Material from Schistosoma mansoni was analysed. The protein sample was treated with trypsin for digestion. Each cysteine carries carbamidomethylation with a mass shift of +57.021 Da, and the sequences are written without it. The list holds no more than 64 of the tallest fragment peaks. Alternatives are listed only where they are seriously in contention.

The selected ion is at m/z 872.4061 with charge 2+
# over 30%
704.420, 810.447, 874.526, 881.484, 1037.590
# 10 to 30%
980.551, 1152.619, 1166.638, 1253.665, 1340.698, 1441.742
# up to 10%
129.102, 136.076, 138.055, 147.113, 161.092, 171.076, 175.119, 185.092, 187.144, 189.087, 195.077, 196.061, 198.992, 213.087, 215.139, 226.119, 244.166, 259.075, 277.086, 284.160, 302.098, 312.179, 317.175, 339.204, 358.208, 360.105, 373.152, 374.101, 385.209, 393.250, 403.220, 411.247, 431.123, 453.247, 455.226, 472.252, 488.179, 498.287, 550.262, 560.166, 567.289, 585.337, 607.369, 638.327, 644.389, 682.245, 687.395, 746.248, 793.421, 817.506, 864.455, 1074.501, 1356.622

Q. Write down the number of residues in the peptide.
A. 15 residues long.

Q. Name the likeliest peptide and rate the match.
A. EM(+15.99)DGEWVAPQINNPK [0.99]

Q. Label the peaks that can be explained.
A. {"y_1-H2O": 129.102, "y_1": 147.113, "b_2-CH4SO": 213.087, "y_2": 244.166, "b_2-H2O": 259.075, "b_2": 277.086, "int. DGE": 302.098, "int. PQI": 339.204, "y_3": 358.208, "int. GEW": 373.152, "b_3-H2O": 374.101, "b_4-H2O": 431.123, "int. PQIN": 453.247, "y_4-NH3": 455.226, "y_4": 472.252, "int. DGEW": 488.179, "b_5-H2O": 560.166, "int. PQINN": 567.289, "y_5": 585.337, "b_6-H2O": 746.248, "y_7-NH3": 793.421, "y_7": 810.447, "y_8-NH3": 864.455, "y_8": 881.484, "y_9": 980.551, "y_10": 1166.638}
Likely also present: STITSTDYGLPPVVHR, charge 2, m/z 871.96; its peaks: y_1 175.119, b_2 189.087, y_2 312.179, b_4 403.220, y_3 411.247, y_5 607.369, y_6 704.420, y_7 817.506, y_8 874.526, y_9 1037.590, y_10 1152.619, y_11 1253.665, y_12 1340.698, y_13 1441.742